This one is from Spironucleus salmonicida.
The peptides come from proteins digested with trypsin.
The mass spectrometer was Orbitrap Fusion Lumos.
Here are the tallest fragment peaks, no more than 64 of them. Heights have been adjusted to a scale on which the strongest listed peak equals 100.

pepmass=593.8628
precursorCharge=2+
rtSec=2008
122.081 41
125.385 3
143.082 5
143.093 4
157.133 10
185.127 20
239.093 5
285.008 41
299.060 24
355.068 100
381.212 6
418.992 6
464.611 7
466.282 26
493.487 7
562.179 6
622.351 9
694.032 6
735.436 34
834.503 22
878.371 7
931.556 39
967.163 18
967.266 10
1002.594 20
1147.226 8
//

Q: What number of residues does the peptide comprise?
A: Its length is 11 residues.

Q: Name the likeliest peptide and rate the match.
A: AIAPVLLQFSK
Confidence in the match: 0.99

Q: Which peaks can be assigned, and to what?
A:
y3 381.212
y5 622.351
y6 735.436
y7 834.503
y8 931.556
y8++ 466.282
y9 1002.594
b2 185.127
a2 157.133

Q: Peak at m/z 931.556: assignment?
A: At m/z 931.556: y8, corresponding to the last 8 residues (PVLLQFSK), charge 1+.

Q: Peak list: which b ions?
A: b2.

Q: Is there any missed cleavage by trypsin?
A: No missed cleavages.

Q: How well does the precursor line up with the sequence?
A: The error is -0.9 ppm, given a calculated m/z of 593.8633.